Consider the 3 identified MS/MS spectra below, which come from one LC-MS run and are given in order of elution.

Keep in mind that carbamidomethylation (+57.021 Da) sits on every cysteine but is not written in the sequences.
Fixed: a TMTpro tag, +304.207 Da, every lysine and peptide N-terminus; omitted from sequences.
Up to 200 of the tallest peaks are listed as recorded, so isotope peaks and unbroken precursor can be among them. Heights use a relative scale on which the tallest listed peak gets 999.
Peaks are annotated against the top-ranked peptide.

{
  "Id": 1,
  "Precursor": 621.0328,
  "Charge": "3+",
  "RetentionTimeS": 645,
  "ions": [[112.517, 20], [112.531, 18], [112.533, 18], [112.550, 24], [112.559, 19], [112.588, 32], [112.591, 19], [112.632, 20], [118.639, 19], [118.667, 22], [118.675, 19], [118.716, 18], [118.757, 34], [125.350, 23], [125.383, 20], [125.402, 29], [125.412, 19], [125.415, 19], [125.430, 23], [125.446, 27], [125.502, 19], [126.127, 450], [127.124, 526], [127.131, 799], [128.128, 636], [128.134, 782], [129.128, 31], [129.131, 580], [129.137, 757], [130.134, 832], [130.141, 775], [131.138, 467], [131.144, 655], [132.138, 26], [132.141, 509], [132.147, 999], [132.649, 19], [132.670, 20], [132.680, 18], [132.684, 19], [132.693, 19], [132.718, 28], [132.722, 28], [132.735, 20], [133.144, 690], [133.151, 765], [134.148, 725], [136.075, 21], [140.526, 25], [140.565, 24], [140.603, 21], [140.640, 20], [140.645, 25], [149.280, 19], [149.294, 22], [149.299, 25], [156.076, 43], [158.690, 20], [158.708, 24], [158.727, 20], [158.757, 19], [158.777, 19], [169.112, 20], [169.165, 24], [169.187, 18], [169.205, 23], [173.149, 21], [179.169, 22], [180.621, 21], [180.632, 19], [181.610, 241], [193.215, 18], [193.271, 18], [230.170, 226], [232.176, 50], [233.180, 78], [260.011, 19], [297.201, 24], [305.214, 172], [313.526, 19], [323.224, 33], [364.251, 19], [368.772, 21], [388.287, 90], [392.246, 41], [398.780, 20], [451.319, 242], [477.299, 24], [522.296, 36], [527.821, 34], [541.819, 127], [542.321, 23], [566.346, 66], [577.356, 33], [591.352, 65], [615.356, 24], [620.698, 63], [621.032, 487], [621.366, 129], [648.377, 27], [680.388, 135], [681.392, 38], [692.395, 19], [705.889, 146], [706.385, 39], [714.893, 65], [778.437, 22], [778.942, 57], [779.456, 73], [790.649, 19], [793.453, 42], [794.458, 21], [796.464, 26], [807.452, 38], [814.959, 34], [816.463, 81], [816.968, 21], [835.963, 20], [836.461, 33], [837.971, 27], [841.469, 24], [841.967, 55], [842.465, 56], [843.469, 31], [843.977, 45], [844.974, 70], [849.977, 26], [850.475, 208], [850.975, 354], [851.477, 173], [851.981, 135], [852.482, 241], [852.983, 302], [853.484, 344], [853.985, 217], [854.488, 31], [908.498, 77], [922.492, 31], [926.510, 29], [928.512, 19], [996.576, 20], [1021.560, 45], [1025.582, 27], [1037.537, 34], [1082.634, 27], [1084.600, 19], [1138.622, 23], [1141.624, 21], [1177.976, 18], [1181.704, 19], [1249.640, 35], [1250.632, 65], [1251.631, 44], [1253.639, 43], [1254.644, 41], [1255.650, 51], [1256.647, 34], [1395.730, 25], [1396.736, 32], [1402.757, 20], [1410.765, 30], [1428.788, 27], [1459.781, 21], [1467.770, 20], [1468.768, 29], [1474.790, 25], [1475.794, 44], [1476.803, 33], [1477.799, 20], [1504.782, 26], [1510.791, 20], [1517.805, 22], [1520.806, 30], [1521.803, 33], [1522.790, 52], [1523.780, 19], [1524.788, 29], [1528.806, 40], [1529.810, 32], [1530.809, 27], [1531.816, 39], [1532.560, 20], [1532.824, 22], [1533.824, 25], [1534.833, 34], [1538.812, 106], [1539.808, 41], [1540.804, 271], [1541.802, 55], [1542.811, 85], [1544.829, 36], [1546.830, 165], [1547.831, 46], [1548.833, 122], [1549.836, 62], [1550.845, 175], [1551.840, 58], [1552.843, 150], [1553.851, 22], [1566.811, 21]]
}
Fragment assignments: [(451.319, "y1 +K"), (566.346, "y2 +D"), (680.388, "y3 +N"), (779.456, "y4 +V"), (908.498, "y5 +E"), (1037.537, "y6 +E"), (392.246, "b1 +S"), (477.299, "b3^2+ +KE"), (1082.634, "b4 +E"), (541.819, "b4^2+"), (1181.704, "b5 +V"), (591.352, "b5^2+"), (648.377, "b6^2+ +N"), (1410.765, "b7 +D"), (705.889, "b7^2+"), (364.251, "a1"), (615.356, "precursor-17^3+"), (621.032, "precursor^3+"), (305.214, "cleaved tag"), (126.127, "reporter"), (127.124, "reporter"), (127.131, "reporter"), (128.128, "reporter"), (128.134, "reporter"), (129.128, "reporter"), (129.131, "reporter"), (129.137, "reporter"), (130.134, "reporter"), (130.141, "reporter"), (131.138, "reporter"), (131.144, "reporter"), (132.138, "reporter"), (132.141, "reporter"), (132.147, "reporter"), (133.144, "reporter"), (133.151, "reporter"), (134.148, "reporter"), (542.321, "b4^2+ iso1"), (621.366, "precursor^3+ iso1"), (681.392, "y3 iso1"), (706.385, "b7^2+ iso1")]
Hits:
1. SKEEVNDK, secure

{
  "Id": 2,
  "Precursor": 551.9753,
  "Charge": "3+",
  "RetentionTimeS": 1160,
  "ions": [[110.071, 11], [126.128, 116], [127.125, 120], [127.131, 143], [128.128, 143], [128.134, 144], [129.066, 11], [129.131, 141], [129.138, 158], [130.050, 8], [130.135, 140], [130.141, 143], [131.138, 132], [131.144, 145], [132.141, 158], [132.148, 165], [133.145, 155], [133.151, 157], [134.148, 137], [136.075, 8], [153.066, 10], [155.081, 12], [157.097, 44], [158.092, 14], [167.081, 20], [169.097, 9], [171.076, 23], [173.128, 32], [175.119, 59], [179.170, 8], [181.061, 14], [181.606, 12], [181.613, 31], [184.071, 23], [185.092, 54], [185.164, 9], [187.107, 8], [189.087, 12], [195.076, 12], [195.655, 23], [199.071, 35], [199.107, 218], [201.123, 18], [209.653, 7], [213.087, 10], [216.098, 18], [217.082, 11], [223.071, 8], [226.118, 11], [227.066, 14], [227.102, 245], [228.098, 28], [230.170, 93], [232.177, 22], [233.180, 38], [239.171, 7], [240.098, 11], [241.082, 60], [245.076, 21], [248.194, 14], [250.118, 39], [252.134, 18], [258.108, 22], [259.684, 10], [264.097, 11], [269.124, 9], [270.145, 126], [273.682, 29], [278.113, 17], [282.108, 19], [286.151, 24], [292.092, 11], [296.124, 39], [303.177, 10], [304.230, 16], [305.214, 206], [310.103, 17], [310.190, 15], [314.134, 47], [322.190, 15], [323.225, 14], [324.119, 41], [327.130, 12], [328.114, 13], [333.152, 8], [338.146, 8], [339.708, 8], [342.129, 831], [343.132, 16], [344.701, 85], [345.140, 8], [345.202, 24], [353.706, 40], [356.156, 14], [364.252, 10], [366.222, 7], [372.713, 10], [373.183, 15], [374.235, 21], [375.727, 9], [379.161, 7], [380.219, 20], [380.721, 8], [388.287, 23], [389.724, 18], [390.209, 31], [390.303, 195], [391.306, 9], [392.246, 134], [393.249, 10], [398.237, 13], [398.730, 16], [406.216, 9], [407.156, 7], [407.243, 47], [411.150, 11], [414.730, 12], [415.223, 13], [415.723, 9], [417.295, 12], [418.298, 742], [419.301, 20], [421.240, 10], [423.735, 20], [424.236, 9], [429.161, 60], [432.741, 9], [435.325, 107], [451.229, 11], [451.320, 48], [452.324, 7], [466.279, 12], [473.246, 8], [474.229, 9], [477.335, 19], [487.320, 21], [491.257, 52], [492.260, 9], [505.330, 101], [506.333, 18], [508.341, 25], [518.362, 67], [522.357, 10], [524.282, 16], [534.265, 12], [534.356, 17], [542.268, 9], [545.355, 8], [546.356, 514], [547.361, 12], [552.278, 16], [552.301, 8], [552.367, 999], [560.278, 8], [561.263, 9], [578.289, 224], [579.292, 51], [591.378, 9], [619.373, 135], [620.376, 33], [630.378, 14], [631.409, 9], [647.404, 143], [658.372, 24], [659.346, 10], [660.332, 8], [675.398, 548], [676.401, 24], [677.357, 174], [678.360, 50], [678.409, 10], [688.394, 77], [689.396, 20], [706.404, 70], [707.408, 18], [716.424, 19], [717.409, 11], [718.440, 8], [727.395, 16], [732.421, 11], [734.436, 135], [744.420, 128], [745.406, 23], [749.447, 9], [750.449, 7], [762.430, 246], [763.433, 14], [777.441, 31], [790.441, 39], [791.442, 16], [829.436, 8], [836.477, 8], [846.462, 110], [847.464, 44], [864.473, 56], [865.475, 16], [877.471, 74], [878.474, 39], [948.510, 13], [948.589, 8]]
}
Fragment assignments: [(175.119, "y1 +R"), (303.177, "y2 +Q"), (390.209, "y3 +S"), (491.257, "y4 +T"), (578.289, "y5 +S"), (677.357, "y6 +V"), (790.441, "y7 +L"), (877.471, "y8 +S"), (948.510, "y9 +A"), (392.246, "b1 +S"), (505.330, "b2 +I"), (619.373, "b3 +N"), (706.404, "b4 +S"), (777.441, "b5 +A"), (864.473, "b6 +S"), (158.092, "y1-17"), (286.151, "y2-17"), (373.183, "y3-17"), (473.246, "y4-18"), (474.229, "y4-17"), (560.278, "y5-18"), (561.263, "y5-17"), (659.346, "y6-18"), (660.332, "y6-17"), (487.320, "b2-18"), (688.394, "b4-18"), (846.462, "b6-18"), (364.252, "a1"), (477.335, "a2"), (591.378, "a3"), (678.409, "a4"), (749.447, "a5"), (836.477, "a6"), (305.214, "cleaved tag"), (126.128, "reporter"), (127.125, "reporter"), (127.131, "reporter"), (128.128, "reporter"), (128.134, "reporter"), (129.131, "reporter"), (129.138, "reporter"), (130.135, "reporter"), (130.141, "reporter"), (131.138, "reporter"), (131.144, "reporter"), (132.141, "reporter"), (132.148, "reporter"), (133.145, "reporter"), (133.151, "reporter"), (134.148, "reporter"), (393.249, "b1 iso1"), (492.260, "y4 iso1"), (506.333, "b2 iso1"), (579.292, "y5 iso1"), (620.376, "b3 iso1"), (678.360, "y6 iso1"), (689.396, "b4-18 iso1"), (707.408, "b4 iso1"), (750.449, "a5 iso1"), (791.442, "y7 iso1"), (847.464, "b6-18 iso1"), (865.475, "b6 iso1"), (878.474, "y8 iso1")]
Hits:
1. SINSASLVSTSQR, secure

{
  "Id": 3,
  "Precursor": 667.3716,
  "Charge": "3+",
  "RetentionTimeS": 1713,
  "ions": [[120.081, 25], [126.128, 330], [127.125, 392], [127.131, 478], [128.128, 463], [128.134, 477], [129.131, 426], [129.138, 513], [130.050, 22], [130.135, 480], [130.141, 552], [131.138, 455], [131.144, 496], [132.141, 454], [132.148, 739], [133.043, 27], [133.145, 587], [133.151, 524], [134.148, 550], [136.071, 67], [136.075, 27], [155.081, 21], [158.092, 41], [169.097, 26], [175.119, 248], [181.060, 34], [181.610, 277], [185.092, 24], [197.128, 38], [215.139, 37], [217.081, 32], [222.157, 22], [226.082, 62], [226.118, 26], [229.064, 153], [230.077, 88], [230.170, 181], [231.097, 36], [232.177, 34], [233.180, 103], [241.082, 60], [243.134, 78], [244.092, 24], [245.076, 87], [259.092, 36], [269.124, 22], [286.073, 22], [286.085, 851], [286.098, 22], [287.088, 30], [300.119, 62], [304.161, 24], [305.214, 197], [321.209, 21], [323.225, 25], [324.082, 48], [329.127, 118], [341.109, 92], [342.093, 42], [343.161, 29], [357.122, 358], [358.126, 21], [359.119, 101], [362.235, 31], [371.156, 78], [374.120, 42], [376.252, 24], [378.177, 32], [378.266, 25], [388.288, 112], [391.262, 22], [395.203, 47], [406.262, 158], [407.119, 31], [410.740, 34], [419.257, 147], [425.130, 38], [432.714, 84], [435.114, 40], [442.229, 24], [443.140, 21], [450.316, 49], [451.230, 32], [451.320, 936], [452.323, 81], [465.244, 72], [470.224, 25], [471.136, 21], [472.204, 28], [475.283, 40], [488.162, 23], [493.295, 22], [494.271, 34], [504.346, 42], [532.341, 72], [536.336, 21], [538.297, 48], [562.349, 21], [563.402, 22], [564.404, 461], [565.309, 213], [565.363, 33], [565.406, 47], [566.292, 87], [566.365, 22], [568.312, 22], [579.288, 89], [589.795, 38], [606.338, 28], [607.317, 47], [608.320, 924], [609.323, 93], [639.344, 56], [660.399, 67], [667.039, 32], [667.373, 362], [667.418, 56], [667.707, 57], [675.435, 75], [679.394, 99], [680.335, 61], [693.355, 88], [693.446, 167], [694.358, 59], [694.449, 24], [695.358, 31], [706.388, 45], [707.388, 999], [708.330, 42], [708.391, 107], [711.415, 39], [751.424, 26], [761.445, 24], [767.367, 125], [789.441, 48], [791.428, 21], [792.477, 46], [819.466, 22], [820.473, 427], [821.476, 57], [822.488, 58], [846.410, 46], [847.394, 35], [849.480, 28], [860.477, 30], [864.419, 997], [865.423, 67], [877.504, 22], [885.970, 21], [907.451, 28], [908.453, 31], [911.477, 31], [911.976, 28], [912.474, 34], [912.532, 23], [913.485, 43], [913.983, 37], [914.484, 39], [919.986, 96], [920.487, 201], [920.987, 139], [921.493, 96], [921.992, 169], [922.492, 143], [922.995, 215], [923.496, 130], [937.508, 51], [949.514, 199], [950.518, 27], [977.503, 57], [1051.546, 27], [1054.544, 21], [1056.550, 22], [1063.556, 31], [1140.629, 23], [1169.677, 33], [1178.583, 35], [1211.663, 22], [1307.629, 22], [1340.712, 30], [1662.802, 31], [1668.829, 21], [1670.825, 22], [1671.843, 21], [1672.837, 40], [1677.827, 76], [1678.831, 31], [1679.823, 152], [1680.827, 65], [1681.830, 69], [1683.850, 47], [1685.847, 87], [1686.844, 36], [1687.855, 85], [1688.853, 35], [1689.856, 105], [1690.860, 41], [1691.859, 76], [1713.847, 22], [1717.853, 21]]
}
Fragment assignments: [(175.119, "y1 +R"), (304.161, "y2 +E"), (451.230, "y3 +F"), (226.118, "y3^2+"), (579.288, "y4 +Q"), (708.330, "y5 +E"), (1140.629, "y6 +K"), (1211.663, "y7 +A"), (606.338, "y7^2+"), (1340.712, "y8 +E"), (791.428, "y10^2+ +LQ"), (419.257, "b1 +N"), (532.341, "b2 +L"), (660.399, "b3 +Q"), (789.441, "b4 +E"), (860.477, "b5 +A"), (711.415, "b7^2+ +KE"), (158.092, "y1-17"), (391.262, "a1"), (504.346, "a2"), (761.445, "a4"), (667.373, "precursor^3+"), (120.081, "imm F"), (305.214, "cleaved tag"), (126.128, "reporter"), (127.125, "reporter"), (127.131, "reporter"), (128.128, "reporter"), (128.134, "reporter"), (129.131, "reporter"), (129.138, "reporter"), (130.135, "reporter"), (130.141, "reporter"), (131.138, "reporter"), (131.144, "reporter"), (132.141, "reporter"), (132.148, "reporter"), (133.145, "reporter"), (133.151, "reporter"), (134.148, "reporter"), (667.707, "precursor^3+ iso1")]
Hits:
1. NLQEAKEQFER, probable
Another precursor seems to contribute: TSDVLENDEEIK [z=3] - y1 451.320, b2 493.295, y2 564.404, b3 608.320, y3 693.446, b4 707.388, b5 820.473, y4 822.488, y5 937.508, b6 949.514, b7 1063.556, b8 1178.583, b9 1307.629

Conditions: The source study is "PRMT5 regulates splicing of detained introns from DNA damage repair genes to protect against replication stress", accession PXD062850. Sample organism: Homo sapiens. Digest: trypsin. Tandem mass spectra were obtained on Orbitrap Eclipse by means of HCD fragmentation.